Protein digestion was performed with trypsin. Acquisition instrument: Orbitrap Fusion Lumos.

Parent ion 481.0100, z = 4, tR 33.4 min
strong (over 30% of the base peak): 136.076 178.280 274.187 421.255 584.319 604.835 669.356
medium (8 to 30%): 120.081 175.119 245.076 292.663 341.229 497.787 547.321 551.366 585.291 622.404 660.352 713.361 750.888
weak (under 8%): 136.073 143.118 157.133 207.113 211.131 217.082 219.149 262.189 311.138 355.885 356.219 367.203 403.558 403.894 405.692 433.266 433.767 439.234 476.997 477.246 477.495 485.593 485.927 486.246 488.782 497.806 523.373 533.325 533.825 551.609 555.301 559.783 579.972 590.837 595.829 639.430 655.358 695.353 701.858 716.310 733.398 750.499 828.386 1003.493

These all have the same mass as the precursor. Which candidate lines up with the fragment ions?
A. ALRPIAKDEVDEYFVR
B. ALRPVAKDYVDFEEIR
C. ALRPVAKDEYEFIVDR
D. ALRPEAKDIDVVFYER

The peptide is ALRPIAKDEVDEYFVR (A).

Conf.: very high, 99%
Labelled peaks:
| m/z | ion |
|---|---|
| 120.081 | immonium F |
| 136.076 | immonium Y |
| 157.133 | a2 |
| 175.119 | y1 |
| 211.131 | y3^2+ |
| 217.082 | int(DE-28) |
| 245.076 | int(DE) |
| 274.187 | y2 |
| 292.663 | y4^2+ |
| 311.138 | int(YF) |
| 341.229 | b3 |
| 403.558 | b11^3+ |
| 403.894 | b11^3+ M+1 |
| 405.692 | y6-18^2+ |
| 421.255 | y3 |
| 433.266 | b8^2+ |
| 488.782 | b9-18^2+ |
| 497.787 | b9^2+ |
| 523.373 | a5 |
| 547.321 | b10^2+ |
| 551.366 | b5 |
| 584.319 | y4 |
| 595.829 | b11-18^2+ |
| 604.835 | b11^2+ |
| 622.404 | b6 |
| 660.352 | b12-18^2+ |
| 669.356 | b12^2+ |
| 695.353 | y5-18 |
| 713.361 | y5 |
| 750.499 | b7 |
| 750.888 | b13^2+ |
| 828.386 | y6 |